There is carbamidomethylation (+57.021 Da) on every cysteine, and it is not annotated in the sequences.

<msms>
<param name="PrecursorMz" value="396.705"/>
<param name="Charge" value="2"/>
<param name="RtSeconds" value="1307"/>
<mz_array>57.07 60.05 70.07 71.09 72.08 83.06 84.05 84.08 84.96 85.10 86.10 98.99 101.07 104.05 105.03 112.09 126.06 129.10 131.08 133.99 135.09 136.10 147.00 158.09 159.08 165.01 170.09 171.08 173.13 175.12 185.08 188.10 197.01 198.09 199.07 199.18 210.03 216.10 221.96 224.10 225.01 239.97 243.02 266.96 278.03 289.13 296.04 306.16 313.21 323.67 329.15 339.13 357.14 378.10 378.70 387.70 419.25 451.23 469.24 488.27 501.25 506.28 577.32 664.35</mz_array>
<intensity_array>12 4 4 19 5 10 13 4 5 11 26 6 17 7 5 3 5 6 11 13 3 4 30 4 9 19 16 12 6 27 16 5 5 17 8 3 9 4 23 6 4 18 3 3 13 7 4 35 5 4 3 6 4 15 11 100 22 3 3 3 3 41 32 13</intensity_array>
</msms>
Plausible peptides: {"QSASIMR": "high"}
Modified residues: none
Theoretical neutral mass: 791.3960 Da
Share of listed intensity explained: 54%
Neutral mass: 791.395 Da
Order not shown by the fragments: none
Annotation:
- 60.05: S immonium
- 84.05: Q-NH3 immonium
- 86.10: L/I immonium
- 101.07: a1+
- 104.05: M immonium
- 112.09: R-NH3 immonium
- 131.08: int(SA-CO)
- 158.09: y1-NH3+
- 159.08: int(SA)
- 175.12: y1+
- 188.10: a2+
- 198.09: b2-H2O+
- 199.07: b2-NH3+
- 216.10: b2+
- 289.13: y2-NH3+
- 306.16: y2+
- 323.67: y6-H2O++
- 357.14: b4-NH3+
- 387.70: prec-H2O++
- 419.25: y3+
- 469.24: b5-H2O+
- 488.27: y4-H2O+
- 506.28: y4+
- 577.32: y5+
- 664.35: y6+

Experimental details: The sample was digested using trypsin. Run on Q Exactive.